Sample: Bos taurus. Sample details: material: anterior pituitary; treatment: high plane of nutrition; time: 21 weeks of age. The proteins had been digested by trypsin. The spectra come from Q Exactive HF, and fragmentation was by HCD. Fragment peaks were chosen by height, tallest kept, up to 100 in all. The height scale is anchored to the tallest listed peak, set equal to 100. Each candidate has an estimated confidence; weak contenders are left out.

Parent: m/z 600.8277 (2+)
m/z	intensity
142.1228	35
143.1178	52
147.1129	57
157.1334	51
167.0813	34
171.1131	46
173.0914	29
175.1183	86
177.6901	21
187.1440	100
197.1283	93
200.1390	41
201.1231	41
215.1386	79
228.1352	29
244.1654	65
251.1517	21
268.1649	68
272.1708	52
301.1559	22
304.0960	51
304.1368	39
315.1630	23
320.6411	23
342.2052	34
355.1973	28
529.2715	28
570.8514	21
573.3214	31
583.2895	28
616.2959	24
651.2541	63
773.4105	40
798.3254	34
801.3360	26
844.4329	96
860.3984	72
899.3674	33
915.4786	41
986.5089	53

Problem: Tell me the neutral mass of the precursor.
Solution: The value is 1199.641 Da, the product of (m/z − 1.00728) and 2.

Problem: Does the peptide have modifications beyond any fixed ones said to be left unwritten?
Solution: None.

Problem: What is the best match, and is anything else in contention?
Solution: LTAAAAESLEPK
Posterior probability: 99%

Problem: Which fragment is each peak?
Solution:
187.14	a2
844.43	y8
197.13	b2-H2O
215.14	b2
268.16	b3-H2O
244.17	y2
147.11	y1
986.51	y10
915.48	y9
201.12	internal SL
773.41	y7
573.32	y5
173.09	internal TA
355.20	y3-H2O
315.16	internal TAAA

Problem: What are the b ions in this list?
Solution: b2.